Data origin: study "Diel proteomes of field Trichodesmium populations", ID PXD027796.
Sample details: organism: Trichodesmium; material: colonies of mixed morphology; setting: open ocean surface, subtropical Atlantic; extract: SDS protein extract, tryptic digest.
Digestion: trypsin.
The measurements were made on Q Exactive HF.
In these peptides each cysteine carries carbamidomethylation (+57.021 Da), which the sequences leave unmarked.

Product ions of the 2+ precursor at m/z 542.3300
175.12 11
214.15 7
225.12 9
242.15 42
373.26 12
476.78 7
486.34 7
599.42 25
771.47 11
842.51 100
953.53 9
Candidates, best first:
* LQAGDLLVVR [very strong]
Modifications: none | Chemical formula: C48H86N14O14 | Backbone bonds with an ion: 6 of 9 | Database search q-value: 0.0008 | Observed mass: 1082.645 Da | Order not fixed by the main ion series: L1-Q2, G4-D5
Peak labels: 175.12 -> y1 | 214.15 -> a2 | 225.12 -> b2-NH3 | 242.15 -> b2 | 373.26 -> y3 | 476.78 -> y9-H2O 2+ | 486.34 -> y4 | 599.42 -> y5 | 771.47 -> y7 | 842.51 -> y8